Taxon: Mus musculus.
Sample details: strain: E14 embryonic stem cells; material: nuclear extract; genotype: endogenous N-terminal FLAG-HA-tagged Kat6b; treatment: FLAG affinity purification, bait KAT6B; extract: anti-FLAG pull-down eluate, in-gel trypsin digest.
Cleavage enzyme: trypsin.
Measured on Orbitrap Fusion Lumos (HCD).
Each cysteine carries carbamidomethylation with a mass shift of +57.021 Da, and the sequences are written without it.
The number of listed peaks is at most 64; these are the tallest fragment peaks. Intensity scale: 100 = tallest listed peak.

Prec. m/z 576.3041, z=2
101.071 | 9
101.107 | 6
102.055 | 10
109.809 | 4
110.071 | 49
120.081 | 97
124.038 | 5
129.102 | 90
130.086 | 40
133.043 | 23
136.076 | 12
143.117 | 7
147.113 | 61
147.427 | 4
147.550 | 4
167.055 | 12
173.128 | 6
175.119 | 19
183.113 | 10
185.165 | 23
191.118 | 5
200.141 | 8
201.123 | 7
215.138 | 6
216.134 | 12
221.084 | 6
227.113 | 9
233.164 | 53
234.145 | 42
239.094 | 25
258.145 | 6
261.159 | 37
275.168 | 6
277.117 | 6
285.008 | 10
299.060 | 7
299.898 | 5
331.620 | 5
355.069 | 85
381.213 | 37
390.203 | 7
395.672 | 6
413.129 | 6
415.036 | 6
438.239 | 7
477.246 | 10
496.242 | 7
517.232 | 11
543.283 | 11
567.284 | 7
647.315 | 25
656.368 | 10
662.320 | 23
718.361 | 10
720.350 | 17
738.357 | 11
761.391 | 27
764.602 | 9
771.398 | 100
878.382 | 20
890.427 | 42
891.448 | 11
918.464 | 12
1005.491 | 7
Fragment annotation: {"147.113": "y1", "234.145": "y2", "381.213": "y3", "496.242": "y4", "543.283": "b5", "656.368": "b6", "771.398": "b7", "918.464": "b8", "1005.491": "b9", "129.102": "y1-18", "130.086": "y1-17", "216.134": "y2-18", "891.448": "y8-17", "227.113": "b2-17", "101.107": "imm(K)", "102.055": "imm(E)", "120.081": "imm(F)"}
Likeliest peptide: SRGEIIDFSK - high
PTMs: none | Chemical formula: C50H82N14O17 | Monoisotopic mass: 1150.5982 Da | Mass error: -4.0 ppm | Intensity explained: 44% | Protein match: Histone acetyltransferase KAT6B (Kat6b, Q8BRB7) | Species: Mus musculus | Residues the ladder does not order: S1-I5